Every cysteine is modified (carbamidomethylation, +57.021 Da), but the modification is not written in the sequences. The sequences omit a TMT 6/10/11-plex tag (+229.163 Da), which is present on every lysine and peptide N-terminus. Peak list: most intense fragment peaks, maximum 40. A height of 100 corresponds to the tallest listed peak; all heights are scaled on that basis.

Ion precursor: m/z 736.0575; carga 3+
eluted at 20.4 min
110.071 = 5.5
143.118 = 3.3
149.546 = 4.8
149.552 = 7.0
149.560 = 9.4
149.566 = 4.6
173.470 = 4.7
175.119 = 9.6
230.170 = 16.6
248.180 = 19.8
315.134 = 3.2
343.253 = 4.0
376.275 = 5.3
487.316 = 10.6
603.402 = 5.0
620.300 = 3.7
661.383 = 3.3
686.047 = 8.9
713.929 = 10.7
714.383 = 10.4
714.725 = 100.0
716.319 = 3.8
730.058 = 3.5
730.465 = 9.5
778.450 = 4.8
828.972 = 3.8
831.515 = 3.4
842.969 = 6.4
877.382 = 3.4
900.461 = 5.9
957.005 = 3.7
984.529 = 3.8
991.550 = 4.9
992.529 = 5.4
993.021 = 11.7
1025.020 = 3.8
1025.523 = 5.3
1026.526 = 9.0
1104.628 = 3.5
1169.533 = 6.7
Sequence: ICIKPLQDEEM(ox)AER
How sure: 0.90
Elemental formula: C88[13C]8H162N22[15N]2O30S2
Error: -1.5 ppm
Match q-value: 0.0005
Observed mass: 2205.151 Da
Stretches of unproven order: C2-K4, P5-D8, M11-E13
Fragment matches: 175.119: y(1), 343.253: b(1), 487.316: b(4)^2, 713.929: b(8)^2, 778.450: b(9)^2, 842.969: b(10)^2, 716.319: y(6)-CH4SO, 714.725: p-CH4SO^3, 730.058: p-H2O^3, 230.170: intact tag

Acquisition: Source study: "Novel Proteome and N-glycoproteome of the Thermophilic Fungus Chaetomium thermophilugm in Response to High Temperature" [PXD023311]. organism=Thermochaetoides thermophila. Experimental condition: strain: CGMCC 3.17990; material: mycelium; medium: CCM medium; time: 3 days growth; temperature: 30, 50 and 55 °C mixed in one TMT set; fraction: 15. Protease for the digest: trypsin. Mass spectrometer Q Exactive Plus, fragmentation HCD.